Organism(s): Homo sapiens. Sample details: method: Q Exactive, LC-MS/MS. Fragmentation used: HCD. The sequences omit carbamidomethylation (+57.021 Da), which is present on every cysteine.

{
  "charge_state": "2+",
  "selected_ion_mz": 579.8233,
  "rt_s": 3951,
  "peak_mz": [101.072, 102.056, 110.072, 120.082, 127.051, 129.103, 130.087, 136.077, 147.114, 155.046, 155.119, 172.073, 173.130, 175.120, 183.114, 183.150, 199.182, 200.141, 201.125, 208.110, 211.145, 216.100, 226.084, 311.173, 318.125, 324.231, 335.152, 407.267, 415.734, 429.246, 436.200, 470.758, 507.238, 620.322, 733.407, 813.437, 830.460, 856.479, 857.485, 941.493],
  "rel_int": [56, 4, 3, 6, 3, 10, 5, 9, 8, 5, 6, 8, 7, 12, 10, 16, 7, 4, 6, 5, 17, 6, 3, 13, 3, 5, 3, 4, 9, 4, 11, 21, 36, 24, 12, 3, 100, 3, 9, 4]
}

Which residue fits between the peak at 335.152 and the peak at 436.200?
The gap equals 101.048 and corresponds to threonine (T), which has a residue mass of 101.048.

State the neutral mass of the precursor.
The expression (m/z − 1.00728) × 2 evaluates to 1157.632 Da.

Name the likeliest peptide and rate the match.
  LSQPLIATCR, probability 0.99

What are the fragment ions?
101.07 → Imm-Q
173.13 → a2
175.12 → y1
183.11 → b2-H2O
183.15 → int. PL-CO
201.13 → b2
211.15 → int. PL
216.10 → int. SQ
311.17 → b3-H2O
318.13 → y2-NH3
324.23 → int. PLI
335.15 → y2
415.73 → y7^2+
436.20 → y3
470.76 → y8-H2O^2+
507.24 → y4
620.32 → y5
733.41 → y6
813.44 → y7-NH3
830.46 → y7
941.49 → y8-NH3